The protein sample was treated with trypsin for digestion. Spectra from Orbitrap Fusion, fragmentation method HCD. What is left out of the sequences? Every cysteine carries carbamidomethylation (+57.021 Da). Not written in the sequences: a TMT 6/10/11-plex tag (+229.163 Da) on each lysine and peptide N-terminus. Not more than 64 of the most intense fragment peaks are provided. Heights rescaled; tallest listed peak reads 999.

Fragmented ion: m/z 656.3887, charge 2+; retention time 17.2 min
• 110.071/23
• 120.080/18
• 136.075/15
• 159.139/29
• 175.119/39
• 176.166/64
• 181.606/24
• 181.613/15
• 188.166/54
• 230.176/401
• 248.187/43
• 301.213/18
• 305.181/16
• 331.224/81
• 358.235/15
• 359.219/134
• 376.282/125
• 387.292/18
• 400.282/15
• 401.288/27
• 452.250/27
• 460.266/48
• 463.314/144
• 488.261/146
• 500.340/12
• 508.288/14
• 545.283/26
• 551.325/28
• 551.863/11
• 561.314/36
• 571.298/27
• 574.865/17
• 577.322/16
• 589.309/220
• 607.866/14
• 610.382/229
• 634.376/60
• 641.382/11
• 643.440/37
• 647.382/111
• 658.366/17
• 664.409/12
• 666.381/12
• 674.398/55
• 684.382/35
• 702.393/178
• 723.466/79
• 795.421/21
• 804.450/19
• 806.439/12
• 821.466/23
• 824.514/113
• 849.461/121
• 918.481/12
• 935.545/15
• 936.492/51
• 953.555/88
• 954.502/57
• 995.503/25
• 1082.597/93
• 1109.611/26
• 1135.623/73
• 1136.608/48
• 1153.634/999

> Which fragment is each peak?
376.282 is y1 +K, 463.314 is y2 +S, 610.382 is y3 +F, 723.466 is y4 +I, 824.514 is y5 +T, 953.555 is y6 +E, 359.219 is b1 +E, 488.261 is b2 +E, 589.309 is b3 +T, 702.393 is b4 +I, 849.461 is b5 +F, 936.492 is b6 +S, 935.545 is y6-18, 571.298 is b3-18, 684.382 is b4-18, 918.481 is b6-18, 331.224 is a1, 460.266 is a2, 561.314 is a3, 674.398 is a4, 821.466 is a5, 647.382 is p-18^2, 120.080 is imm. F

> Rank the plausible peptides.
1. EETIFSK (confidence 99%)

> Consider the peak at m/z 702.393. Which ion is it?
What appears at m/z 702.393 is b4, namely the first 4 residues (EETI), charge 1+.